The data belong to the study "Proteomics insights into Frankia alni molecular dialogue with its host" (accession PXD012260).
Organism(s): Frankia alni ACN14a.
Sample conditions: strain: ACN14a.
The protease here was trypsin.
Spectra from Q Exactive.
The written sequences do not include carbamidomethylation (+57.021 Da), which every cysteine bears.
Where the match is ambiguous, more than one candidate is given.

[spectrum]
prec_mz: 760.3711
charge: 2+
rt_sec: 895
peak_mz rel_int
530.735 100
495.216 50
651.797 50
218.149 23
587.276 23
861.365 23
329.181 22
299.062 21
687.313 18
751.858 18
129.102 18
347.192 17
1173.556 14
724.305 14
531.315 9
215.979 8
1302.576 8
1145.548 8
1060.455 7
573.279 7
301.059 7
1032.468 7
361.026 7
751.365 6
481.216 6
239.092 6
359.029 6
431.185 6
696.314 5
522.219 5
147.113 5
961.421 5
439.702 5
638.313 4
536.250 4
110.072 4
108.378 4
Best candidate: RYSEGMHQAIEAK
Reliability: near certain
Competing matches: none
PTMs: none; Formula: C64H102N20O21S; Theoretical neutral mass: 1518.7249 Da; Precursor error: +1.8 ppm; Intensity explained: 84%; Bond coverage: 8 of 12; Organism: Frankia alni; Precursor neutral mass: 1518.728 Da; Residues the ladder does not order: R1-E4, G5-M6
Ion assignments: b9(2+) = 530.735; b8(2+) = 495.216; b11(2+) = 651.797; y2 = 218.149; b10(2+) = 587.276; b7 = 861.365; y3-H2O = 329.181; b12(2+) = 687.313; p-NH3(2+) = 751.858; y1-H2O = 129.102; y3 = 347.192; b10 = 1173.556; b6 = 724.305; y5 = 531.315; b11 = 1302.576; a10 = 1145.548; b9 = 1060.455; a9 = 1032.468; p-H2O(2+) = 751.365; b7(2+) = 431.185; a6 = 696.314; b9-NH3(2+) = 522.219; y1 = 147.113; b4 = 536.250; Imm-H = 110.072